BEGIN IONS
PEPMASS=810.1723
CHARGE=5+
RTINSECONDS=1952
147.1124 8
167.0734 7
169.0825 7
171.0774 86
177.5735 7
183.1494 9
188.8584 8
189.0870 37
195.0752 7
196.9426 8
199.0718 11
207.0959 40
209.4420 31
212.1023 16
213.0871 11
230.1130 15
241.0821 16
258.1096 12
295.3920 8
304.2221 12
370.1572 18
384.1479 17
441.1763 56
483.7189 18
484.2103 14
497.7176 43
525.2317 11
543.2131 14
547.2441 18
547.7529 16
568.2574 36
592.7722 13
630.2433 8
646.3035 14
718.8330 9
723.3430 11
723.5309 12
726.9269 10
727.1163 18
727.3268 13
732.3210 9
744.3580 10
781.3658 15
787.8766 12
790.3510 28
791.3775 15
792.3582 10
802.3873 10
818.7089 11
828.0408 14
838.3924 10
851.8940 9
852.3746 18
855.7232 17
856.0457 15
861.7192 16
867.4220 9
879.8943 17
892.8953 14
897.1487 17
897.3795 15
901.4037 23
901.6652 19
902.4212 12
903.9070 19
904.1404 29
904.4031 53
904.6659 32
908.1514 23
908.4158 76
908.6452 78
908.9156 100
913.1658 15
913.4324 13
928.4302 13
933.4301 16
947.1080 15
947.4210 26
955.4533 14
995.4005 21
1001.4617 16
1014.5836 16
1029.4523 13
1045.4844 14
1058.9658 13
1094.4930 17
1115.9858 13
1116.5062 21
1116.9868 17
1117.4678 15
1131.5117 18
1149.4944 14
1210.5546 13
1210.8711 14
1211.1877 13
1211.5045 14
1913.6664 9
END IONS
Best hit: (pyro)-QESSESHNIVITEHEVAQDDHLTQQYNEDRNPIST
Certainty: 90%
Also possible: none
Modifications: cyclisation to pyroglutamate on the N-terminus | Elemental formula: C168H256N50O67 | Calculated mass: 4045.8162 Da | Mass error: +2.2 ppm | Bond coverage: 16 of 34 | Source protein: Semenogelin-2 (SEMG2, Q02383) | Taxon: Homo sapiens | Measured neutral mass: 4045.825 Da | Residues whose order the peaks leave open: Q1-E2, S3-I9, T12-E15, V16-Q18, N27-N31, P32-I33, S34-T35
Fragment ions: 189.09 [y2-H2O]; 207.10 [y2]; 213.09 [a2]; 241.08 [b2]; 646.30 [b12-NH3(2+)]; 790.35 [b21(3+)]; 828.04 [b22(3+)]; 852.37 [b15(2+)]; 861.72 [b23(3+)]; 892.90 [b16-H2O(2+)]; 904.40 [b24(3+)]; 913.43 [y8-H2O]; 928.43 [b17-H2O(2+)]; 947.11 [b25(3+)]; 947.42 [y24(3+)]; 995.40 [b9]; 1001.46 [b18(2+)]; 1045.48 [y9]; 1058.97 [b19(2+)]; 1094.49 [b10]; 1116.51 [b20(2+)]; 1210.87 [b31(3+)]

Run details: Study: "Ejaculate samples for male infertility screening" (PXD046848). Organism of origin: Homo sapiens. The sample: material: seminal plasma; clinical group: healthy normozoospermic fertile. Enzyme used for proteolysis: trypsin. The spectra were recorded on Q Exactive HF.